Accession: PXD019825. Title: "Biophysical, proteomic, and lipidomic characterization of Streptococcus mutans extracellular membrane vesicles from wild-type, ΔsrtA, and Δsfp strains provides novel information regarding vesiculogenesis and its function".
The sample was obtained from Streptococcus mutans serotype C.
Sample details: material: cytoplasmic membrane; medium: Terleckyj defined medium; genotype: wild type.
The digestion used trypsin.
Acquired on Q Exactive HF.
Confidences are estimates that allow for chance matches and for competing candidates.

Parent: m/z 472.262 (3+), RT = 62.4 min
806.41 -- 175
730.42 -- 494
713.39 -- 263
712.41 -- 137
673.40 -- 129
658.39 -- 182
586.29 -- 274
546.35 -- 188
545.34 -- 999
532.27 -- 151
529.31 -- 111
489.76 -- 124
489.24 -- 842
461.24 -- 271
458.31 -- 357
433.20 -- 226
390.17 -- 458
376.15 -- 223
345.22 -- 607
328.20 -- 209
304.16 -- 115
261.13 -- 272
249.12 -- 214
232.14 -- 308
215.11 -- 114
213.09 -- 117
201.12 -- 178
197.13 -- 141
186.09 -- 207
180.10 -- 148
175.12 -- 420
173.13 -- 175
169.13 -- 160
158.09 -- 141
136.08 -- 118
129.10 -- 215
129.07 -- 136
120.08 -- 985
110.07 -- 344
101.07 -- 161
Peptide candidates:
  IM[Oxidation]EVPVGQSLIGR | 0.99
Backbone bonds with an ion: 11 of 12; Protein: ATP synthase subunit alpha (atpA, P95787)
Fragment ions: 101.07 Imm-Q, 158.09 y1-17, 173.13 internal SL-28, 175.12 y1, 186.09 internal GQ, 197.13 b2-64, 201.12 internal SL, 215.11 y2-17, 232.14 y2, 261.13 b2, 328.20 y3-17, 345.22 y3, 376.15 internal M[Oxidation]EV, 390.17 b3, 458.31 y4, 461.24 a4, 489.24 b4, 545.34 y5, 586.29 b5, 673.40 y6, 712.41 y7-18, 713.39 y7-17, 730.42 y7